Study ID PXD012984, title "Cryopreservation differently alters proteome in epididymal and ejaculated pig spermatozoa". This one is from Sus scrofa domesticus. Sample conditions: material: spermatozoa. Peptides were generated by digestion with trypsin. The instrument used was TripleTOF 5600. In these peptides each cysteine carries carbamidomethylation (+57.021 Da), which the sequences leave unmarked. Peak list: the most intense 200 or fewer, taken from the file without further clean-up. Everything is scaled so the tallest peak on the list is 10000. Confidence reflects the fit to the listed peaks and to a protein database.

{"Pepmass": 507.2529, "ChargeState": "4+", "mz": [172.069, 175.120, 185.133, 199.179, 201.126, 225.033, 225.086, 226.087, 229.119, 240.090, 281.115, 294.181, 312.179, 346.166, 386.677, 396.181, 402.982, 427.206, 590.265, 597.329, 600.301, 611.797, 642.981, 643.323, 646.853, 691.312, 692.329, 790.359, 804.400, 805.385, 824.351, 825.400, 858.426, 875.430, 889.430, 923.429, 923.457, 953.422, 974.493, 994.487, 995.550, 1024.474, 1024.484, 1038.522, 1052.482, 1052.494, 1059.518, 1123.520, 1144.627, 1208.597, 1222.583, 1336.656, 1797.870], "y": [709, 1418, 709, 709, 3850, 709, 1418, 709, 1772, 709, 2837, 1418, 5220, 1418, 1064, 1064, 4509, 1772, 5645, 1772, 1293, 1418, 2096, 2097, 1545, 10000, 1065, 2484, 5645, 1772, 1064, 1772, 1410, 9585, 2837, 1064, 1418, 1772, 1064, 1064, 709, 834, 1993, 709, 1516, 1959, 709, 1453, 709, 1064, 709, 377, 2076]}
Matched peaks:
- 691.312: y5
- 875.430: y7
- 590.265: y4
- 804.400: y6
- 312.179: y2
- 201.126: a2
- 889.430: b7
- 642.981: y15^3+
- 1797.870: y14
- 1052.494: b8
- 229.119: b2
- 427.206: y3
- 175.120: y1
- 346.166: y5^2+
- 611.797: b10^2+
- 858.426: y7-NH3
- 974.493: y8
- 1222.583: b10
Interpretation: VEIRPM(ox)M(ox)YVALTYDHR, 0.99
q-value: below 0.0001